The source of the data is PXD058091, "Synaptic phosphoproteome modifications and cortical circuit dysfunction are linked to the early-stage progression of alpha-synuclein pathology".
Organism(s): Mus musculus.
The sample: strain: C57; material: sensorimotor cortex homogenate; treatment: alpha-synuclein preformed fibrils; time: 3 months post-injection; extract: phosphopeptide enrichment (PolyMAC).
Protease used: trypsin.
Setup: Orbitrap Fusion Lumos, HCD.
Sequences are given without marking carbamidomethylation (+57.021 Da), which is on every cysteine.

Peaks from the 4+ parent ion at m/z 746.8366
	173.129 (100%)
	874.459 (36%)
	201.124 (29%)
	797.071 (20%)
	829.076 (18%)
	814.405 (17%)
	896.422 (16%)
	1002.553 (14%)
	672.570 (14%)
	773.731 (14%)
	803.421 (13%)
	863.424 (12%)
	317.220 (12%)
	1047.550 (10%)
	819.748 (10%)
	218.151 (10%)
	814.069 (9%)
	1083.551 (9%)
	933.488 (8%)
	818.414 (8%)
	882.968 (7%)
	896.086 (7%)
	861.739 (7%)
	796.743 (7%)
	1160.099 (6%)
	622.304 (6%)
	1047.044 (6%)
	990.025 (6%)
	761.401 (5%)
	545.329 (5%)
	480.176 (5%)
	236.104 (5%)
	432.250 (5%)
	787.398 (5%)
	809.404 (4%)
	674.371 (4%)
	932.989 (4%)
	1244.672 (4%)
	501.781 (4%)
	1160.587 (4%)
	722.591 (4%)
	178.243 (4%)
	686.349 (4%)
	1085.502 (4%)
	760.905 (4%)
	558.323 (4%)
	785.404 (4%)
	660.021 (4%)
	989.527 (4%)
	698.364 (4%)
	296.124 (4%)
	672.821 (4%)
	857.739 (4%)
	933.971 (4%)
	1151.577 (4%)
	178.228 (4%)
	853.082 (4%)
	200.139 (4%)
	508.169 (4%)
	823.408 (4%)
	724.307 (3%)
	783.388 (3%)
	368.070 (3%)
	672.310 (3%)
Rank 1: SLMS[+79.9663]S[+79.9663]PEDLTKDFEELKAEEIDVAK - high, 95%
Molecular formula: C122H200N28O52P2S
Mass error: +3.7 ppm
Matched intensity: 59%
Backbone bonds with an ion: 17 of 24
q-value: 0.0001
From protein: Microtubule-associated protein 1B (Map1b, P14873)
Position in protein: 825-849
Organism: Mus musculus
Order taken from the database: S1-L2, M3-S5, P6-E7, T10-K11, F13-E14, A24-K25
Matched peaks: 218.151 y2, 317.220 y3, 432.250 y4, 545.329 y5, 674.371 y6, 803.421 y7, 874.459 y8, 1002.553 y9, 501.781 y9++, 558.323 y10++, 1244.672 y11, 760.905 y13++, 818.414 y14++, 932.989 y16++, 989.527 y17++, 660.021 y17+++, 1047.044 y18++, 698.364 y18+++, 1160.099 y20++, 773.731 y20+++, 201.124 b2, 200.139 y2-H2O, 785.404 y7-H2O, 809.404 y14-H2O++, 1151.577 y20-NH3++, 173.129 a2, 761.401 y13++ iso1, 933.488 y16++ iso1, 990.025 y17++ iso1, 1047.550 y18++ iso1